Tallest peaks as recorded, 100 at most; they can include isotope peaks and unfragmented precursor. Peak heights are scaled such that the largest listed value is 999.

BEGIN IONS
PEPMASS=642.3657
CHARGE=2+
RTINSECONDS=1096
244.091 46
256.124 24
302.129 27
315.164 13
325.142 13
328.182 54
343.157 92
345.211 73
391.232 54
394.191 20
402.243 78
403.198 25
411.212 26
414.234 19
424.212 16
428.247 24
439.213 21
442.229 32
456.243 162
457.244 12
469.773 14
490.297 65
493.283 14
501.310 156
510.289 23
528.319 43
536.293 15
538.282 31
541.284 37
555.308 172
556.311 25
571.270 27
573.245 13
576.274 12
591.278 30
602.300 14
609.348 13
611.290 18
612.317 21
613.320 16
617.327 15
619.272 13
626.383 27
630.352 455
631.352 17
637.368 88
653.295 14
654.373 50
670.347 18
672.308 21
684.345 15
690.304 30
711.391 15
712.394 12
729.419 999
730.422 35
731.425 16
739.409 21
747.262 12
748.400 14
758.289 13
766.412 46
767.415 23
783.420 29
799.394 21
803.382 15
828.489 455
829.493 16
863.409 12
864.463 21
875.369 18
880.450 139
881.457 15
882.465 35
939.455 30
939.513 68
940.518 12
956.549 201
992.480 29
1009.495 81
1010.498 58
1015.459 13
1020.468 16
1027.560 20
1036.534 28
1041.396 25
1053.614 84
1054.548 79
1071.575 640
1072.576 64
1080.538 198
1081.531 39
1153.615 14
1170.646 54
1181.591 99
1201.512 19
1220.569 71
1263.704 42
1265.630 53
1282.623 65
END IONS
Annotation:
244.091,internal DQ
328.182,b3
343.157,internal VDQ
402.243,y3
428.247,a4
439.213,b4-NH3
442.229,internal VDQV
456.243,b4
457.244,b4 isotope
469.773,y8-H2O++
501.310,y4
536.293,y9++
538.282,b5-NH3
555.308,b5
556.311,b5 isotope
626.383,a6
630.352,y5
631.352,y5 isotope
654.373,b6
729.419,y6
730.422,y6 isotope
731.425,y6 2nd isotope
783.420,b7
828.489,y7
829.493,y7 isotope
864.463,b8-H2O
939.513,y8-NH3
940.518,y8-NH3 isotope
956.549,y8
1054.548,y9-NH3
1071.575,y9
1072.576,y9 isotope
1153.615,y10-NH3
1170.646,y10
Possible peptides:
1) LVDQVVEVVQR (0.99)
PTMs: none | Calculated monoisotopic mass: 1282.7245 Da | Error: -6.0 ppm | Order not shown by the fragments: V9-R11

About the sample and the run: Digestion protease: trypsin. Recorded on timsTOF Pro.